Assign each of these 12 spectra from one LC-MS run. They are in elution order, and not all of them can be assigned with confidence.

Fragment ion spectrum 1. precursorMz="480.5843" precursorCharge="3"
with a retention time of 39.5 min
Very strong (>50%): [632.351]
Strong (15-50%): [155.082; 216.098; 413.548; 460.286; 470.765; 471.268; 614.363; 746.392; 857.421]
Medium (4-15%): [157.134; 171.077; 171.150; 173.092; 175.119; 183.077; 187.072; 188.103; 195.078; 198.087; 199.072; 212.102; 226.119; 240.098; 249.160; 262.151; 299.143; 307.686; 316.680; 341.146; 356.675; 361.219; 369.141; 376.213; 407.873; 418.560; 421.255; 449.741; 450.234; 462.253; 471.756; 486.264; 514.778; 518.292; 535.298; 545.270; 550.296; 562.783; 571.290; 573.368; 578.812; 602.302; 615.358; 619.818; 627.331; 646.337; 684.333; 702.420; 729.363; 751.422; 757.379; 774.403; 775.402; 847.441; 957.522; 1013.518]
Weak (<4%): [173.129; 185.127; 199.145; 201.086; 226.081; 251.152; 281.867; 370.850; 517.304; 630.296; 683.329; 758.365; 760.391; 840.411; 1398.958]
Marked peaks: 155.082 b2, 175.119 y1, 262.151 y2, 316.680 y6(2+), 341.146 int GEPG, 514.778 y10(2+), 550.296 y11(2+), 578.812 y12(2+), 632.351 y6
Match: GPQGALGEPGKQGSR via the M+1 peak (confidence 75%)

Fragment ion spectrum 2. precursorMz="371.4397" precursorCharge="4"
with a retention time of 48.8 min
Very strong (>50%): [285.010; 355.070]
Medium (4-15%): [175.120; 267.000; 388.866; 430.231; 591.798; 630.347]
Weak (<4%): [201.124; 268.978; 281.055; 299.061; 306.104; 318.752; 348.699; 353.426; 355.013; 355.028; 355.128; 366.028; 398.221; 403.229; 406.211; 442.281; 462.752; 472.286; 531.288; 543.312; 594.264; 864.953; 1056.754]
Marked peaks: 175.120 y1, 348.699 y5(2+), 403.229 y3, 406.211 y6(2+), 462.752 y7(2+), 591.798 y9(2+)
Match: EGIEEIDRHVER via the M+1 peak (confidence 90%)

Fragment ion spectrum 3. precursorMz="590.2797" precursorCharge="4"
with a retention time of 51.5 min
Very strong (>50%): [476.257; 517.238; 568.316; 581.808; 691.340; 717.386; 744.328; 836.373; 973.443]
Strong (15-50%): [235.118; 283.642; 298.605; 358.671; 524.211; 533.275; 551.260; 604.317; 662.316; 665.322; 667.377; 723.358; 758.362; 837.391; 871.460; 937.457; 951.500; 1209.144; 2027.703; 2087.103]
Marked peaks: 533.275 y5, 551.260 y10(2+), 662.316 y6, 665.322 y12(2+), 744.328 b7, 758.362 y14(2+), 836.373 y8, 973.443 y9
Match: SAVGHEYVADVEKHSSQ[Deamidated]TDAAR (confidence 90%)

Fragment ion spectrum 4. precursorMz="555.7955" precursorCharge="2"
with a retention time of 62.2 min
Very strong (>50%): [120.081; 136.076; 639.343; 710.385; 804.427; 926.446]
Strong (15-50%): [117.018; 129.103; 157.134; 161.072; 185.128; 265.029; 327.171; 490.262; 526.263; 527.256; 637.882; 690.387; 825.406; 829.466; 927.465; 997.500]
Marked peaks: 136.076 immonium Y, 157.134 a2, 185.128 b2, 526.263 y4, 639.343 y5, 710.385 y6, 825.406 y7, 926.446 y8, 997.500 y9
Match: IATDALSTRY (confidence 99%)

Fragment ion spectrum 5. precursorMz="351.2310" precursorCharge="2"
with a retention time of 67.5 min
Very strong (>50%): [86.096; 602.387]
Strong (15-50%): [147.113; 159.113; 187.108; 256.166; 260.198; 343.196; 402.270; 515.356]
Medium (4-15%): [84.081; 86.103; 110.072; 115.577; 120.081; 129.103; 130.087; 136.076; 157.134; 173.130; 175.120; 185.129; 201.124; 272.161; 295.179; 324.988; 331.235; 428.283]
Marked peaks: 84.081 immonium K-17, 86.096 immonium L/I, 129.103 y1-18, 130.087 y1-17, 147.113 y1, 157.134 int LA-28, 159.113 a2, 173.130 int SL-28, 185.129 int LA, 187.108 b2, 201.124 int SL, 256.166 int LAA, 260.198 y2, 272.161 int SLA, 331.235 y3, 343.196 int SLAA, 402.270 y4, 515.356 y5, 602.387 y6
Match: VSLAALK (confidence 98%)

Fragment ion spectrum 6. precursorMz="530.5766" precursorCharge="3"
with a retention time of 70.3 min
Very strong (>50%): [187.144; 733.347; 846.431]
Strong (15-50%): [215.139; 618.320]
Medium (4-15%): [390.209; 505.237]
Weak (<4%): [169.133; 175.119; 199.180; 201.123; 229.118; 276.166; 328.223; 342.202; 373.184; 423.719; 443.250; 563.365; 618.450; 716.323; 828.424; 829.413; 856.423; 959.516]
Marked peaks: 175.119 y1, 201.123 int ID-28, 229.118 int ID, 342.202 int IDL, 373.184 y3-17, 390.209 y3, 423.719 y7(2+), 505.237 y4, 618.320 y5, 716.323 y6-17, 733.347 y6, 828.424 y7-18, 846.431 y7
Match: QEEDGANIDLDSQR (confidence 90%)

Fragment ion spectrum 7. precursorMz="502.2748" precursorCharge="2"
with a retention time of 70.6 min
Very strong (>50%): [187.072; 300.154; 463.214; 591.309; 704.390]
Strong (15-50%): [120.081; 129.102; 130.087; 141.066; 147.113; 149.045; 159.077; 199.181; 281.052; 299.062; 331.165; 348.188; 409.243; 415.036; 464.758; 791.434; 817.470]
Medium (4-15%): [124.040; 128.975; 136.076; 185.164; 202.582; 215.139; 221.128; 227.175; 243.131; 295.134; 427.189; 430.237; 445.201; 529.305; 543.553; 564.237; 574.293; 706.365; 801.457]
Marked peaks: 129.102 y1-18, 130.087 y1-17, 147.113 y1, 159.077 a2, 187.072 b2, 199.181 int LL-28, 227.175 int LL, 300.154 b3, 331.165 y3-17, 348.188 y3, 409.243 y7(2+), 445.201 y4-18, 463.214 y4, 464.758 y8-18(2+), 591.309 y5, 704.390 y6, 817.470 y7
Match: GELLKDNSK (confidence 99%)

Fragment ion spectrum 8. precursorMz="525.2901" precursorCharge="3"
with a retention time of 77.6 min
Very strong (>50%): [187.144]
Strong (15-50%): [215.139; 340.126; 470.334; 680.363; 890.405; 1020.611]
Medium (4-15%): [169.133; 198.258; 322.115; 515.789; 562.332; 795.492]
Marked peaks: 187.144 y3(2+), 215.139 b2, 322.115 int SDH-18, 340.126 int SDH, 470.334 y4, 680.363 y12(2+), 795.492 y7, 1020.611 y9
Match: TISDHPQPIDPLLK (confidence 90%)

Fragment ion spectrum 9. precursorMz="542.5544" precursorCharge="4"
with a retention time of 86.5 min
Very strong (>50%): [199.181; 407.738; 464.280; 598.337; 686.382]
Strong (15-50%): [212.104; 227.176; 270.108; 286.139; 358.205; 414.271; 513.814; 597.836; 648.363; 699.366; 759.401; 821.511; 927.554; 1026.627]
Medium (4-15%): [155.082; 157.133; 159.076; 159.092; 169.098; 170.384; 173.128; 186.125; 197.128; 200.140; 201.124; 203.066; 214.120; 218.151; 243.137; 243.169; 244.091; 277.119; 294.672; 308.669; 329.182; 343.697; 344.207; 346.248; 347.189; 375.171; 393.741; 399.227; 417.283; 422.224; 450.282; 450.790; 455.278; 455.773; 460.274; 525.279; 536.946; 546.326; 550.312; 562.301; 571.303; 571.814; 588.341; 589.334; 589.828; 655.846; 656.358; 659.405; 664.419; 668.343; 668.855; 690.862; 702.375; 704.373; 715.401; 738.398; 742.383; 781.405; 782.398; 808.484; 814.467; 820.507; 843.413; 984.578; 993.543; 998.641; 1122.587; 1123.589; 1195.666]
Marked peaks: 200.140 y2-18, 201.124 y2-17, 218.151 y2, 270.108 int PGD, 286.139 int GDL, 294.672 y5(2+), 308.669 b5(2+), 329.182 y3-18, 347.189 y3, 358.205 b6(2+), 399.227 b7-17(2+), 407.738 b7(2+), 422.224 b3, 455.278 b8-18(2+), 455.773 b8-17(2+), 460.274 y4, 464.280 b8(2+), 513.814 b9(2+), 562.301 y11-18(2+), 571.303 y11(2+), 588.341 y5, 648.363 b12(2+), 668.855 y13-17(2+), 702.375 y6, 715.401 b6, 742.383 y7-17, 759.401 y7, 814.467 b7, 927.554 b8, 1026.627 b9, 1123.589 y11-18
Match: QRHPPVVLVPGDLGNQLEAK (confidence 99%)

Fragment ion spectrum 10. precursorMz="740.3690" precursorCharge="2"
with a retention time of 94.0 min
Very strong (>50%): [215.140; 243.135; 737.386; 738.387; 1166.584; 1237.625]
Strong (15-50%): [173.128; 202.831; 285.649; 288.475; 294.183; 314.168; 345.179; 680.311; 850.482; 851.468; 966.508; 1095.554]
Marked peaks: 215.140 a2, 243.135 b2, 314.168 b3, 738.387 y6, 851.468 y7, 966.508 y8, 1095.554 y9, 1166.584 y10, 1237.625 y11
Match: LEAAEDIAYQ[Deamidated]LSR (confidence 90%)

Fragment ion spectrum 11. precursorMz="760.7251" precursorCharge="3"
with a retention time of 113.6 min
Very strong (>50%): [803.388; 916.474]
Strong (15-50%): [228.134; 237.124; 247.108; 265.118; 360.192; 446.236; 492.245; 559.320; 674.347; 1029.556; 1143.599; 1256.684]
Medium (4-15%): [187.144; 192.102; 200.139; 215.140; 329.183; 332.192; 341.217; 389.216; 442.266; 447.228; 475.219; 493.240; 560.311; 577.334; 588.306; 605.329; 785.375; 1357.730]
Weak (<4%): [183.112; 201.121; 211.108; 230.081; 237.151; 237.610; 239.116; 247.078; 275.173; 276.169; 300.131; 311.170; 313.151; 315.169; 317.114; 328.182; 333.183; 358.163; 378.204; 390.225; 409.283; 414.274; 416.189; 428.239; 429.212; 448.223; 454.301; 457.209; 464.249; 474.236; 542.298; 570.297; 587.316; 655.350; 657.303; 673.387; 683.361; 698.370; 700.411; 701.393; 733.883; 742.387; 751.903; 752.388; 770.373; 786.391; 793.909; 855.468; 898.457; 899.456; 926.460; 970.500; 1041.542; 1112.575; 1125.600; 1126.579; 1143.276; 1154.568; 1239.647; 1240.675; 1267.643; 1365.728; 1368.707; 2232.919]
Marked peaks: 187.144 a2, 215.140 b2, 276.169 y2, 328.182 y5(2+), 360.192 b3-18, 378.204 b3, 428.239 y7(2+), 475.219 b4-18, 588.306 b5-18, 655.350 y5, 674.347 y13-18(2+), 683.361 y13(2+), 733.883 y14(2+), 742.387 y6, 793.909 y15-17(2+), 855.468 y7, 970.500 y8, 1041.542 y9, 1112.575 y10, 1239.647 b12, 1365.728 y13
Match: TLYDIAHTPGVAADLSHIETR (confidence 90%)

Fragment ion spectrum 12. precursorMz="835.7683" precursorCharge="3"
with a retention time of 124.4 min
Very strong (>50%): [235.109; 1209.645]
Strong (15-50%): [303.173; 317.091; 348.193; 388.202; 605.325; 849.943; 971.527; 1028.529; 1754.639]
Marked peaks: none made
Match: not identified

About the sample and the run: Sample species: Mus musculus. Cleavage enzyme: trypsin. Instrument: Orbitrap Exploris 480, HCD.